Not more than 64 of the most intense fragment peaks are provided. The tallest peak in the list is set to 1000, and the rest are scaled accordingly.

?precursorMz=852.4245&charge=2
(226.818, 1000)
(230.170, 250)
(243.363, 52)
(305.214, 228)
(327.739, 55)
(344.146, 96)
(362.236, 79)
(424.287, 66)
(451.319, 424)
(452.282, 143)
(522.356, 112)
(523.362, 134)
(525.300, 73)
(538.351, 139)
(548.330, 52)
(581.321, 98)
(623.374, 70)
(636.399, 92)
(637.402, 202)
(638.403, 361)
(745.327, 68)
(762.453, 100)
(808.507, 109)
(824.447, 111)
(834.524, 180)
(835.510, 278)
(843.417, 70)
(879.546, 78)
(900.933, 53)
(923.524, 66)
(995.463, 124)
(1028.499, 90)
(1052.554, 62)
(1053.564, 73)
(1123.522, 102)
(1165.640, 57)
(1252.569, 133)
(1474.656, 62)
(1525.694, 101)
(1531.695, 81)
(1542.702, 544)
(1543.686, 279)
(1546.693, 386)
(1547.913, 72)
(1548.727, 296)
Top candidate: (tmtpro)-FEQTSMLAAMDR (0.90)
PTMs: a TMTpro tag on the N-terminus
Monoisotopic mass: 1702.8343 Da
Precursor error: +0.1 ppm
Explained intensity: 14%
Backbone bonds with an ion: 4 of 11
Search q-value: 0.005
Protein: Uncharacterized protein (Bd3023, Q6MIX2)
Location: 51-62
Organism: Bdellovibrio bacteriovorus
Observed mass: 1702.834 Da
Order not fixed by the main ion series: T4-M6, L7-R12
Explained peaks:
* 305.214 = intact tag
* 424.287 = a1+
* 452.282 = b1+
* 581.321 = b2+
* 843.417 = prec-H2O++
* 995.463 = y9+
* 1028.499 = b6+
* 1123.522 = y10+
* 1252.569 = y11+
Probably co-isolated: (tmtpro)-GYLADVELSK(tmtpro), 2+, precursor 852.00. Ions: y1+ 451.319, b2+ 525.300, y2+ 538.351, b5+ 824.447, y5+ 879.546, b7+ 1052.554, b8+ 1165.640

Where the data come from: Source organism: Bdellovibrio bacteriovorus HD100. Conditions of this sample: strain: HD100 and K-12 MG1655; material: cell pellet; genotype: wild type; medium: Ca/HEPES buffer. Enzymatic digestion was performed using trypsin. The instrument used was Orbitrap Fusion Lumos.